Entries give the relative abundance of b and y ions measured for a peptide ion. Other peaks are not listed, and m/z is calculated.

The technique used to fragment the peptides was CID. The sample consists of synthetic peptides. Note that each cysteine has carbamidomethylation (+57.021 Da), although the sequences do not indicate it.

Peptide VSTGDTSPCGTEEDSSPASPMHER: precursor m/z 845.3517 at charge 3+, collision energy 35
441.220	1 <y3>
460.204	3 <b5>
462.721	4 <y8++>
549.753	4 <y10++>
561.251	1 <b6>
607.267	1 <y11++>
648.284	6 <b7>
669.314	6 <y5>
671.788	3 <y12++>
736.310	2 <y13++>
756.346	4 <y6>
786.833	2 <y14++>
815.344	10 <y15++>
827.383	44 <y7>
895.359	1 <y16++>
905.367	1 <b9>
924.436	9 <y8>
943.886	100 <y17++>
987.402	28 <y18++>
1037.926	31 <y19++>
1063.436	1 <b11>
1095.439	12 <y20++>
1098.500	2 <y10>
1123.950	24 <y21++>
1174.474	24 <y22++>
1217.990	5 <y23++>
1436.548	1 <b14>

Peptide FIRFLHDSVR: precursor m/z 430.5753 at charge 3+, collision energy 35
175.119	6 <y1>
261.160	3 <b2>
274.187	3 <y2>
307.156	37 <y5++>
361.219	35 <y3>
363.698	2 <y6++>
407.740	51 <b6++>
417.261	5 <b3>
465.253	19 <b7++>
476.246	100 <y4>
508.769	9 <b8++>
515.283	37 <y8++>
558.303	4 <b9++>
564.329	6 <b4>
571.825	18 <y9++>
613.305	18 <y5>
677.413	34 <b5>

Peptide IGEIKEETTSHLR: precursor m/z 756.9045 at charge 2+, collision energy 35
288.203	3 <y2>
300.155	23 <b3>
357.698	3 <y6++>
400.213	3 <b7++>
413.239	11 <b4>
422.220	1 <y7++>
425.262	9 <y3>
486.741	1 <y8++>
501.261	3 <b9++>
512.294	16 <y4>
541.334	11 <b5>
550.788	17 <y9++>
607.330	35 <y10++>
613.342	16 <y5>
669.849	4 <b12++>
670.377	13 <b6>
671.852	13 <y11++>
700.362	25 <y12++>
714.389	28 <y6>
799.420	8 <b7>
843.432	41 <y7>
900.467	4 <b8>
972.474	100 <y8>
1001.515	5 <b9>
1088.547	3 <b10>
1100.569	43 <y9>
1213.654	3 <y10>
1225.606	5 <b11>
1338.690	7 <b12>

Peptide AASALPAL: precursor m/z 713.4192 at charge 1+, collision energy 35
300.192	71 <y3>
301.151	8 <b4>
413.276	8 <y4>
414.235	100 <b5>
484.313	1 <y5>
511.287	9 <b6>
571.345	3 <y6>
582.325	26 <b7>

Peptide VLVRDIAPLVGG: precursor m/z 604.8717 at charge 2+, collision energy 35
232.129	3 <y3>
432.769	3 <b8++>
442.266	37 <y5>
489.311	18 <b9++>
513.303	8 <y6>
538.845	100 <b10++>
555.338	2 <y11++>
567.356	26 <b11++>
583.356	7 <b5>
696.440	9 <b6>
767.477	47 <b7>
977.614	14 <b9>

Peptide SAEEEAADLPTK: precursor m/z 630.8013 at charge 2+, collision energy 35
248.160	4 <y2>
288.119	12 <b3>
345.213	100 <y3>
358.203	1 <y7++>
417.162	22 <b4>
422.724	1 <y8++>
458.297	63 <y4>
487.245	1 <y9++>
546.204	36 <b5>
551.767	40 <y10++>
573.324	76 <y5>
587.285	25 <y11++>
617.241	40 <b6>
644.361	63 <y6>
688.278	30 <b7>
715.398	66 <y7>
803.305	43 <b8>
844.441	42 <y8>
916.389	96 <b9>
973.484	33 <y9>
1013.442	4 <b10>
1102.526	10 <y10>
1114.490	12 <b11>

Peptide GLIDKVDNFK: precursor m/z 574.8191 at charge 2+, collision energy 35
171.113	3 <b2>
284.197	6 <b3>
294.181	11 <y2>
311.663	1 <y5++>
313.697	1 <b6++>
371.211	2 <b7++>
375.711	18 <y6++>
399.224	15 <b4>
408.224	43 <y3>
428.232	3 <b8++>
433.224	28 <y7++>
489.766	100 <y8++>
501.766	3 <b9++>
523.251	38 <y4>
527.319	8 <b5>
546.308	76 <y9++>
622.320	76 <y5>
626.387	32 <b6>
741.414	46 <b7>
750.414	59 <y6>
855.457	14 <b8>
865.441	94 <y7>
978.525	34 <y8>
1002.525	23 <b9>